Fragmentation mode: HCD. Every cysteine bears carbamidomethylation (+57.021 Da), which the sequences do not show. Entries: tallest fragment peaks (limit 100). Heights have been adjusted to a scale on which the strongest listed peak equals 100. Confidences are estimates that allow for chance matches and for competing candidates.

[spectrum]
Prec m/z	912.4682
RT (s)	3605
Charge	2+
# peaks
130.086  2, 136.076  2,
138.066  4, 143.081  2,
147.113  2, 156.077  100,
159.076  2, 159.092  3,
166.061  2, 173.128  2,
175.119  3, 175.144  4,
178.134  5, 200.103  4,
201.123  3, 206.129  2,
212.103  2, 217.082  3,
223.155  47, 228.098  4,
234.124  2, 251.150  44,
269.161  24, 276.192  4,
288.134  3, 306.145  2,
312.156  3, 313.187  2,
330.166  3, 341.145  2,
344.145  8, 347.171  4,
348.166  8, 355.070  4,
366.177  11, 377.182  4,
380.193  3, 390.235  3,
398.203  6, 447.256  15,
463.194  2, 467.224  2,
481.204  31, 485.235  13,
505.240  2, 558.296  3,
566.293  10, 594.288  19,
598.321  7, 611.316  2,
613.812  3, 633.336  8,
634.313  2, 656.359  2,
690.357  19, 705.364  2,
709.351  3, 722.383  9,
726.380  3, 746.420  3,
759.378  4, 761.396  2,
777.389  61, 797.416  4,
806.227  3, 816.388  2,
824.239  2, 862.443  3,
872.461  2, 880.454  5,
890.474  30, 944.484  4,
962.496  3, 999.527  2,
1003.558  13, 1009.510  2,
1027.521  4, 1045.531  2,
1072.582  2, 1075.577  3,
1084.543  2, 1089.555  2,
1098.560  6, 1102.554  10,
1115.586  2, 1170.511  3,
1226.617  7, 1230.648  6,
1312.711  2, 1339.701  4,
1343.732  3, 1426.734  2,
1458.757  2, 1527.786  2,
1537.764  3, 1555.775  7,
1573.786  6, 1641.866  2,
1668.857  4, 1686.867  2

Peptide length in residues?
16 residues long.

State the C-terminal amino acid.
Histidine [H].

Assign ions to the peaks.
y1 +H: 156.08
y2 +L: 269.16
y3 +E: 398.20
y4 +S: 485.24
y5 +L: 598.32
y6 +Q: 726.38
y7 +A: 797.42
y8 +F: 944.48
y9 +T: 1045.53
y10 +G: 1102.55
y11 +K: 1230.65
y12 +L: 1343.73
y13 +D: 1458.76
y14 +D: 1573.79
y15 +L: 1686.87
b2 +HL: 251.15
b3 +D: 366.18
b4 +D: 481.20
b5 +L: 594.29
b6 +K: 722.38
b8 +GT: 880.45
b9 +F: 1027.52
b10 +A: 1098.56
b11 +Q: 1226.62
b11++: 613.81
b12 +L: 1339.70
b13 +S: 1426.73
b14 +E: 1555.78
b15 +L: 1668.86
y1-H2O: 138.07
y3-H2O: 380.19
y4-H2O: 467.22
y6-NH3: 709.35
y10-H2O: 1084.54
b3-H2O: 348.17
b4-H2O: 463.19
b6-NH3: 705.36
b7-H2O: 761.40
b8-H2O: 862.44
b9-H2O: 1009.51
b14-H2O: 1537.76
a2: 223.16
a5: 566.29
a9: 999.53
a14: 1527.79
internal GT: 159.08
internal LS-CO: 173.13
internal AQ: 200.10
internal LS: 201.12
internal SE: 217.08
internal GTF-H2O: 288.13
internal GTF: 306.15
internal LSE-H2O: 312.16
internal AQL: 313.19
internal LSE: 330.17
internal LDD: 344.15
internal FAQ: 347.17
internal GTFA: 377.18

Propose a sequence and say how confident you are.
{"HLDDLKGTFAQLSELH": 0.99}